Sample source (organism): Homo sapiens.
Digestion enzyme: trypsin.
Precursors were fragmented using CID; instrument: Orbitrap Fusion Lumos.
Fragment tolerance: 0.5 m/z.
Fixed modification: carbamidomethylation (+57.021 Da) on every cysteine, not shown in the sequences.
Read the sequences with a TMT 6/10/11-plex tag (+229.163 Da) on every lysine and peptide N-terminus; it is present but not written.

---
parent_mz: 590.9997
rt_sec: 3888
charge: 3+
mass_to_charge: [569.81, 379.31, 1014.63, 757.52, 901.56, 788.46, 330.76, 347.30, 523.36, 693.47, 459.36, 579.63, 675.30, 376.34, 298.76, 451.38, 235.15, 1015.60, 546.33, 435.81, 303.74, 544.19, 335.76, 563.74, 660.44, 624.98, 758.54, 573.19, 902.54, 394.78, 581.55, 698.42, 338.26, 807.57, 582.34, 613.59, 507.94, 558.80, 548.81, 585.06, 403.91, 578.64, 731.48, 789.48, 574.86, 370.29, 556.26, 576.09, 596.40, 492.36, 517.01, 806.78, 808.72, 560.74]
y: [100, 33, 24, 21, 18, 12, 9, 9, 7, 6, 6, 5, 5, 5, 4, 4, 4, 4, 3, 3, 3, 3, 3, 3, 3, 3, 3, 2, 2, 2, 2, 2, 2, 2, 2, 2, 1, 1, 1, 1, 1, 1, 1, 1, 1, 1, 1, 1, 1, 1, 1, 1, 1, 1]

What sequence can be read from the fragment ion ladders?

The precursor sits at m/z 590.9997 with charge 3+, so the neutral mass is 1769.977 Da.

For the y series, read from the C-terminus and start from water plus a proton (19.018):
y1 376.34: +357.32 = K(+229.16)
y2 523.36: +147.02 = a gap consistent with F, or M(+15.99)
y3 660.44: +137.08 = H
y4 757.52: +97.08 = P
Gap from the last y ion to MH+: 1013.46 = a gap that this step does not resolve

b-ion series, N-terminus onward, starting at 1.007 (a proton):
b(n) 546.33: +545.32 = possibly C(+57.02) + R, after taking off the terminal +229.16
b(n) 675.30: +128.97 = E
b(n) 788.46: +113.16 = L/I
b(n) 901.56: +113.10 = L/I
b(n) 1014.63: +113.07 = L/I

Result: [gap 545.32]ELLLPH[gap 147.02]K, incomplete where a mass is shown. Mass does not tell L from I, so L stands for either.

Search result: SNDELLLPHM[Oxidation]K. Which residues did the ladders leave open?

Gap 545.32 -> [TMT6plex]-SND (545.265)
Gap 147.02 -> M[Oxidation] (147.035)
Calculated mass 1769.975 Da; observed 1769.977 Da.

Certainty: confident
Peak labels: {"y3++": 330.76, "y1": 376.34, "y4++": 379.31, "b5++": 394.78, "y5++": 435.81, "b6++": 451.38, "y2": 523.36, "b3": 546.33, "b9++": 624.98, "y3": 660.44, "b4": 675.30, "y4": 757.52, "y4 isotope": 758.54, "b5": 788.46, "b5 isotope": 789.48, "b6": 901.56, "b6 isotope": 902.54, "b7": 1014.63, "b7 isotope": 1015.60}